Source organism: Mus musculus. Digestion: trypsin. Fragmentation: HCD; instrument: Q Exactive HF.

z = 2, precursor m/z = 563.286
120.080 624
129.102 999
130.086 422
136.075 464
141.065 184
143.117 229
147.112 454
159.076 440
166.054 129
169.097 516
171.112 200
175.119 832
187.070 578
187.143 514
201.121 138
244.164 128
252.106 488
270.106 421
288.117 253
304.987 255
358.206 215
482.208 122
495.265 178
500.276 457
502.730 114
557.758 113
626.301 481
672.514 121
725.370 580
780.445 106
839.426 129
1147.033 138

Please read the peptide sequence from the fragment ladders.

The precursor's neutral mass is 1124.557 Da, given m/z 563.286 and charge 2+.

Start at 19.018 (water plus a proton) and follow the y series from the C-terminus:
y1 147.112: +128.094 = K
y2 244.164: +97.052 = P
y3 358.206: +114.042 = N
y4 495.265: +137.059 = H
y5 626.301: +131.036 = M
y6 725.370: +99.069 = V
Delta (MH+ - last y): 400.19 = an unread stretch

b series, read from the N-terminus, starting from a proton (1.007):
b(n) 187.070: +186.063 = a gap, perhaps W, or A + D, or E + G
b(n) 288.117: +101.047 = T

b 288.117 plus y 725.370 differs from the neutral mass plus two protons by 113.08 = L/I

What the steps support is {186.063}TLVMHNPK; they leave the rest open. Any L could be I.

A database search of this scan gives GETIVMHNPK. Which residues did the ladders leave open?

186.063 = GE (calculated 186.064)
Total: 1124.565 Da calculated, 1124.557 Da from the precursor.

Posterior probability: 99%
Fragment matches: 147.11 [y1], 244.16 [y2], 358.21 [y3], 495.27 [y4], 626.30 [y5], 725.37 [y6], 187.07 [b2], 288.12 [b3], 129.10 [y1-H2O], 130.09 [y1-NH3], 270.11 [b3-H2O], 159.08 [a2], 252.11 [internal HN]